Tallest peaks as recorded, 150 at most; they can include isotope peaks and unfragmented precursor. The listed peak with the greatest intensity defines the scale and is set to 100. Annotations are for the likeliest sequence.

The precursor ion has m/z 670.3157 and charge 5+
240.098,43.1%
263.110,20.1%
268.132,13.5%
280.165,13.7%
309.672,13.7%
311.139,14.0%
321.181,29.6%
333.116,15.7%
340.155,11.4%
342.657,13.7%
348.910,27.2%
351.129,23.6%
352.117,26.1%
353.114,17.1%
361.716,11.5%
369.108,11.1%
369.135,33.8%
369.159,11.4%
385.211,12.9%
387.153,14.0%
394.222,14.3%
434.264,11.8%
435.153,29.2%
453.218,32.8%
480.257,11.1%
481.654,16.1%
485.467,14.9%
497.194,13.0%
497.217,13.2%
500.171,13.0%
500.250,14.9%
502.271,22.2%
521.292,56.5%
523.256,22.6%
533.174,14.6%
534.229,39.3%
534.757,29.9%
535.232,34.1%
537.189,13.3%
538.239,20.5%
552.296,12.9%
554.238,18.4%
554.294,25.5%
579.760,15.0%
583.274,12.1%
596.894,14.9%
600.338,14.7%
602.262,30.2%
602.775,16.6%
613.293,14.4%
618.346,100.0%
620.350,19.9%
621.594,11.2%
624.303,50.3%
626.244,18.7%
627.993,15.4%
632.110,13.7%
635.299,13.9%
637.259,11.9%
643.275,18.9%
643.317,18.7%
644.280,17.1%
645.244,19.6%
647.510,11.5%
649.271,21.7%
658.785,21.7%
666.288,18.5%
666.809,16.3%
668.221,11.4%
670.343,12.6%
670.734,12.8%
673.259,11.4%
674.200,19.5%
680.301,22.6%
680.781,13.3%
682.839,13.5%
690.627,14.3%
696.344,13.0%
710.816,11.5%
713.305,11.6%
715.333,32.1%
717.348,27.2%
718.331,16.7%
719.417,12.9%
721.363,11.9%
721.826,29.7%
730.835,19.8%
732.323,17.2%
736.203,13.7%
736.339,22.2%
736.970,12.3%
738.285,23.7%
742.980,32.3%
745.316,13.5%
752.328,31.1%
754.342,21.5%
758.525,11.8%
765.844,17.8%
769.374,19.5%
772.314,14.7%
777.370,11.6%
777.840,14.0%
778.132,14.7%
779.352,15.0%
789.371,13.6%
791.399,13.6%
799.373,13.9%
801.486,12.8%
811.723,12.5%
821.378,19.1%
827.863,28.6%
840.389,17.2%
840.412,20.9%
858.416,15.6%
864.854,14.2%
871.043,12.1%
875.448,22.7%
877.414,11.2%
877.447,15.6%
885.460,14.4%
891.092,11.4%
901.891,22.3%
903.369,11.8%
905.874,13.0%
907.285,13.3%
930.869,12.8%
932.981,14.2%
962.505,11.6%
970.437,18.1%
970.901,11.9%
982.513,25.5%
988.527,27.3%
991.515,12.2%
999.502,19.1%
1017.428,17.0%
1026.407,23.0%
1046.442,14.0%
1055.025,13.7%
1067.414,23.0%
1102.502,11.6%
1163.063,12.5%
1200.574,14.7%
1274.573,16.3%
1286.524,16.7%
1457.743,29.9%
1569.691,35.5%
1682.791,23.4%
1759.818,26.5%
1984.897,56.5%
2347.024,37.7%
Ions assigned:
- b2-H2O, 240.10
- y6^2+, 309.67
- y3, 321.18
- b3-H2O, 369.14
- b3, 387.15
- y4, 434.26
- y5, 521.29
- y6-H2O, 600.34
- y6, 618.35
- b5-H2O, 626.24
- y16^3+, 627.99
- b6, 772.31
- y8-NH3, 858.42
- y8, 875.45
- y16-NH3^2+, 932.98
- y9, 988.53
Top candidate: EQEEQQQQEGHNNKEEHKQIEQPSLSSK picked at isotope +1, probability 0.45 / EQEEQQQQEGHNN[+0.9840]KEEHKQIEQPSLSSK, probability 0.15 / EQEEQQQQEGHN[+0.9840]NKEEHKQIEQPSLSSK, probability 0.15 / another sequence or form, probability 0.25

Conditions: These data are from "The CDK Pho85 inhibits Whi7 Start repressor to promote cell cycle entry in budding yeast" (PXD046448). The sample was prepared from Saccharomyces cerevisiae. Sample conditions: genotype: pho85 deletion; method: TiO2 phospho enrichment, timsTOF Flex ddaPASEF. Proteins were cut into peptides with trypsin.